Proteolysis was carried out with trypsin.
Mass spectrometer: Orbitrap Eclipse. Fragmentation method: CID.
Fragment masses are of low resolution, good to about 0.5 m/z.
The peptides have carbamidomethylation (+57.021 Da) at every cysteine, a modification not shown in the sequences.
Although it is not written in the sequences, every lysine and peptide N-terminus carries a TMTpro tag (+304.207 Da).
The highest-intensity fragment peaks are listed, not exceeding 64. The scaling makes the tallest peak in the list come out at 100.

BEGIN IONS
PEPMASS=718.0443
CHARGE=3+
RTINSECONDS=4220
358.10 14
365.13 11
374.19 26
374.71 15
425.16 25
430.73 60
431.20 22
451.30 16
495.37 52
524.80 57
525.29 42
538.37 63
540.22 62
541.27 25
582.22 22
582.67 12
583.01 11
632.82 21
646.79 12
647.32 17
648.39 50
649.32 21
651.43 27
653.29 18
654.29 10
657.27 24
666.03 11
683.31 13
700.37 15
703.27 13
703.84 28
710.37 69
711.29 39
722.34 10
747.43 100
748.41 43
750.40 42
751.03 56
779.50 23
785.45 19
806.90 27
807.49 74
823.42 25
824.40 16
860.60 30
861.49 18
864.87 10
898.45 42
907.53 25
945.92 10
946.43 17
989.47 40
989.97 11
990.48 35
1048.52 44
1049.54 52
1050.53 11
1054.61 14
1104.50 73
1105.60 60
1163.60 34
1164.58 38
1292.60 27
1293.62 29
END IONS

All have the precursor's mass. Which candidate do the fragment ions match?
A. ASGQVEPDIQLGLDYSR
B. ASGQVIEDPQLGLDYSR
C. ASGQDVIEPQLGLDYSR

ASGQVIEDPQLGLDYSR (B). Looking at matched b and y ions, we get 8 for A, 17 for B and 9 for C.

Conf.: secure, 99%
Identified fragments: 425.16 -> y3, 540.22 -> y4, 653.29 -> y5, 710.37 -> y6, 823.42 -> y7, 1048.52 -> y9, 524.80 -> y9^2+, 1163.60 -> y10, 582.22 -> y10^2+, 1292.60 -> y11, 646.79 -> y11^2+, 703.84 -> y12^2+, 648.39 -> b4, 747.43 -> b5, 860.60 -> b6, 1104.50 -> b8, 750.40 -> b12^2+, 806.90 -> b13^2+, 945.92 -> b15^2+, 989.97 -> b16^2+, 541.27 -> y4 isotope, 649.32 -> b4 isotope, 654.29 -> y5 isotope, 711.29 -> y6 isotope, 748.41 -> b5 isotope, 824.40 -> y7 isotope, 861.49 -> b6 isotope, 1105.60 -> b8 isotope